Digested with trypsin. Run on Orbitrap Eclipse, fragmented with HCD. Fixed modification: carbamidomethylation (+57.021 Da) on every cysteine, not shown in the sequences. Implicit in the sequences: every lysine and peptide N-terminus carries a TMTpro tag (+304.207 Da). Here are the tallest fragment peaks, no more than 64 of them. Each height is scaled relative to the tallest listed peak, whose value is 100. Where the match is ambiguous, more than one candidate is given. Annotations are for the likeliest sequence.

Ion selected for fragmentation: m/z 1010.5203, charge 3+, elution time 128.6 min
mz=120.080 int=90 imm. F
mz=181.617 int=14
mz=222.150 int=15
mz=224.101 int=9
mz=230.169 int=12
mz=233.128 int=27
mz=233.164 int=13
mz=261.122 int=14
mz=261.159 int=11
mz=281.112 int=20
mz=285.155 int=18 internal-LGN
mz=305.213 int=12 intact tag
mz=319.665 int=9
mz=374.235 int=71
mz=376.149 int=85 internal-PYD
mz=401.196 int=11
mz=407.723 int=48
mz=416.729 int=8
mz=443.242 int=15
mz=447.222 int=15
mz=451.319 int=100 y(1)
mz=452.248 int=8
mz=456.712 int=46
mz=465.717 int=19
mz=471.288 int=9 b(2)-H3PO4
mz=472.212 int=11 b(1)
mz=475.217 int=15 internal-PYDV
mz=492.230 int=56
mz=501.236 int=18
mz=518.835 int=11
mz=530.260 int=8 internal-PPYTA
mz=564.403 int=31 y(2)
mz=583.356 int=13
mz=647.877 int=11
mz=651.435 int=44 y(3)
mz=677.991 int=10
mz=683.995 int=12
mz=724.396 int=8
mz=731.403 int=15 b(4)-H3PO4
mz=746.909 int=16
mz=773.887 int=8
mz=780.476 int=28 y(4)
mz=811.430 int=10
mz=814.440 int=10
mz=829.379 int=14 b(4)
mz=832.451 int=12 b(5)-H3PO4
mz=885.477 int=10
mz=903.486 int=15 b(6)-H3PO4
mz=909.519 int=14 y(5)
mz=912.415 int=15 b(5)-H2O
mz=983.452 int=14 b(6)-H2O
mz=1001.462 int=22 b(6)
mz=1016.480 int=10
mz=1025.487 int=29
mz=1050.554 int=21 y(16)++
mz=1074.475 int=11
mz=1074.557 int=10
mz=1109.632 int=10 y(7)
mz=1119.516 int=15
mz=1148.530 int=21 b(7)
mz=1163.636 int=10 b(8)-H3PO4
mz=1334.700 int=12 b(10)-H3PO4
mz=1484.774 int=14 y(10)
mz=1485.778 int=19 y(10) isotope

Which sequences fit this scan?
S[Phospho]PPYTAFLGNLPYDVTEESIK
How sure: 99%

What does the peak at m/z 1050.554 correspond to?
At m/z 1050.554: y(16)++, corresponding to the last 16 residues (AFLGNLPYDVTEESIK), charge 2+.

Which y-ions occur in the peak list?
y1, y2, y3, y4, y5, y7, y10 and y16.

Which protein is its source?
Eukaryotic translation initiation factor 4B (EIF4B, P23588), residues 93 to 113.

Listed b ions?
b1, b4, b6 and b7.